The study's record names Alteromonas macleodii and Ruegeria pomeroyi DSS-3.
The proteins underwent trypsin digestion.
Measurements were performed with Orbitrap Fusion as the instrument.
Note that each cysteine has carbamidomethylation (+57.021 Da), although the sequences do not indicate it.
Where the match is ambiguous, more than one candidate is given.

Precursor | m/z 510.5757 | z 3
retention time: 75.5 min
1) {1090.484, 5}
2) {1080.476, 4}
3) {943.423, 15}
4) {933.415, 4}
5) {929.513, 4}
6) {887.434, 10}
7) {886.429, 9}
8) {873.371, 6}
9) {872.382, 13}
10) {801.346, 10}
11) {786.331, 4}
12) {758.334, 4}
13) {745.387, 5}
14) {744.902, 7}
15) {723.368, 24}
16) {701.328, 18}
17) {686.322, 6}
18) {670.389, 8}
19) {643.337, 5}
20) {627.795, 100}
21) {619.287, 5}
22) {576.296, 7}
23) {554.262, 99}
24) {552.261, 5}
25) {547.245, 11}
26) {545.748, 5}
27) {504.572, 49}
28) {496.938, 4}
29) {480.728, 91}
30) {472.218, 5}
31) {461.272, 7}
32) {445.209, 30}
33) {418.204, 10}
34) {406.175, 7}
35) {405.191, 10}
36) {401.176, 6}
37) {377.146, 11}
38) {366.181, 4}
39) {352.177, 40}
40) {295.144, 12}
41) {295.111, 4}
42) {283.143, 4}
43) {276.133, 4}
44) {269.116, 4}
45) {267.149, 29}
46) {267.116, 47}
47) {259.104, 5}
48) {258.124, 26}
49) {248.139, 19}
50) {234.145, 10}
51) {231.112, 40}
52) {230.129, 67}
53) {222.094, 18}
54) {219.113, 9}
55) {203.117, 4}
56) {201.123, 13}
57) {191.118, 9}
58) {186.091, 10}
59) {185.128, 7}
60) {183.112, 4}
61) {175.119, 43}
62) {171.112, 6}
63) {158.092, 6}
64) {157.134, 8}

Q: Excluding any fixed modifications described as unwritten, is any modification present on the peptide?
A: No, nothing to report.

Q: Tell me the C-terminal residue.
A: The residue is arginine (R).

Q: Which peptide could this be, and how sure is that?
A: QFFFAADRENER (99%)

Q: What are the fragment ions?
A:
175.119 y1
418.204 y3
547.245 y4
352.177 y5++
445.209 y7++
480.728 y8++
554.262 y9++
627.795 y10++
701.328 y11++
276.133 b2
158.092 y1-NH3
401.176 y3-NH3
686.322 y5-NH3
801.346 y6-NH3
872.382 y7-NH3
943.423 y8-NH3
472.218 y8-NH3++
1090.484 y9-NH3
545.748 y9-NH3++
619.287 y10-NH3++
258.124 b2-H2O
259.104 b2-NH3
405.191 b3-H2O
406.175 b3-NH3
552.261 b4-H2O
248.139 a2
504.572 precursor-H2O+++
191.118 int. FA-CO
219.113 int. FA
267.149 int. FF-CO
295.144 int. FF
366.181 int. FFA
Apparently also in the isolation window: MYFDNLSK, charge 2, m/z 509.24; its peaks: y2 234.145, b2 295.111, y4 461.272, y5 576.296, y6 723.368, y7 886.429